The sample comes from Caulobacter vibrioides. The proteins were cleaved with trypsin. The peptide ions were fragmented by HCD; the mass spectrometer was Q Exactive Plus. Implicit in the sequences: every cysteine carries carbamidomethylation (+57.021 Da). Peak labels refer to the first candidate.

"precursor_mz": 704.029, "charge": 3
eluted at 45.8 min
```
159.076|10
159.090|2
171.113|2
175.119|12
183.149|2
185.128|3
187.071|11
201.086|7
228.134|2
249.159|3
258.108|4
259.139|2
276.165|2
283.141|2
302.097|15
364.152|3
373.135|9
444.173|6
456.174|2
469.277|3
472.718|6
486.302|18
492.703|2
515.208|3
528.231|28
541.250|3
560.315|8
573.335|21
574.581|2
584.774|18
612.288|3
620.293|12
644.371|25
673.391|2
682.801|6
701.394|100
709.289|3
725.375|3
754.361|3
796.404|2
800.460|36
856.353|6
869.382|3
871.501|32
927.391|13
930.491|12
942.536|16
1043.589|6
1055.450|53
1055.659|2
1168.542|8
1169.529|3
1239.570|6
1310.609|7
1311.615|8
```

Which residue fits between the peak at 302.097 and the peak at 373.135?
Gap of 71.038 observed, consistent with residue mass 71.037 for alanine (A).

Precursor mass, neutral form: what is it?
First m/z − 1.00728, then × 3: 2109.065 Da.

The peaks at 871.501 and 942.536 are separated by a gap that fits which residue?
The separation is 71.035, consistent with alanine (A) at residue mass 71.037.

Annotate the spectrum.
175.119: y1; 276.165: y2; 486.302: y4; 573.335: y5; 644.371: y6; 701.394: y7; 800.460: y8; 871.501: y9; 942.536: y10; 187.071: b2; 302.097: b3; 373.135: b4; 444.173: b5; 515.208: b6; 709.289: b8; 856.353: b9; 927.391: b10; 1055.450: b11; 528.231: b11++; 1168.542: b12; 584.774: b12++; 1239.570: b13; 620.293: b13++; 1310.609: b14; 259.139: y2-NH3; 469.277: y4-NH3; 159.076: a2; 171.113: int AV; 185.128: int IA; 228.134: int AVG; 258.108: int ADA; 1311.615: b14 M+1

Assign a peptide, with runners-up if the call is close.
DADAAAGHFAQIAAVGASPITR
Certainty: near certain
Alternatives: none